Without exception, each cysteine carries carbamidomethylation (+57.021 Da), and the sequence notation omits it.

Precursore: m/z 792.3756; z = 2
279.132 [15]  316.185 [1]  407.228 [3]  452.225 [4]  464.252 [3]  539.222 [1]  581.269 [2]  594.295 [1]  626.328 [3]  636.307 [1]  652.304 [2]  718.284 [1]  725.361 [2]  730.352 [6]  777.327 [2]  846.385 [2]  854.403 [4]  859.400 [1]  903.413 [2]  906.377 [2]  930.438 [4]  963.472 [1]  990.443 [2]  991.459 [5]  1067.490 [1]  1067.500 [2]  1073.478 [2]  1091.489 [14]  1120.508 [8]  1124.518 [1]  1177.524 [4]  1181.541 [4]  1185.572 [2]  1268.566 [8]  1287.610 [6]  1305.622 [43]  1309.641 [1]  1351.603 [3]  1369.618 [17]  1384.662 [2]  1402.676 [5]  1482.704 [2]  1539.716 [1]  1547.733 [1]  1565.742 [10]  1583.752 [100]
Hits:
  TLTSGGHAEHEGKPY	very strong
Modified residues: none
Mass error: -0.6 ppm
Explained intensity: 83%
Cleavages seen: 14 of 14
Organism: Homo sapiens
Measured neutral mass: 1582.737 Da
Peptide ends: one end was not made by the enzyme
Order taken from the database: none
Peak annotations:
279.132 [15] [y2]  316.185 [1] [b3]  407.228 [3] [y3]  452.225 [4] [int HEGK]  464.252 [3] [y4]  539.222 [1] [none]  581.269 [2] [none]  594.295 [1] [none]  626.328 [3] [none]  636.307 [1] [b7-H2O]  652.304 [2] [none]  718.284 [1] [none]  725.361 [2] [b8]  730.352 [6] [y6]  777.327 [2] [none]  846.385 [2] [none]  854.403 [4] [b9]  859.400 [1] [y7]  903.413 [2] [none]  906.377 [2] [none]  930.438 [4] [y8]  963.472 [1] [a10]  990.443 [2] [none]  991.459 [5] [b10]  1067.490 [1] [y9]  1067.500 [2] [none]  1073.478 [2] [none]  1091.489 [14] [none]  1120.508 [8] [b11]  1124.518 [1] [y10]  1177.524 [4] [b12]  1181.541 [4] [y11]  1185.572 [2] [none]  1268.566 [8] [y12]  1287.610 [6] [b13-H2O]  1305.622 [43] [b13]  1309.641 [1] [none]  1351.603 [3] [y13-H2O]  1369.618 [17] [y13]  1384.662 [2] [b14-H2O]  1402.676 [5] [b14]  1482.704 [2] [y14]  1539.716 [1] [none]  1547.733 [1] [none]  1565.742 [10] [none]  1583.752 [100] [p]

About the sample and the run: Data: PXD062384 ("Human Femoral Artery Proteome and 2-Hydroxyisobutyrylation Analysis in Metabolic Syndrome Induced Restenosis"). The material is from Homo sapiens. enzyme=trypsin. Acquisition instrument: timsTOF Pro. The software merged each recognised isotope cluster into one peak at charge 1.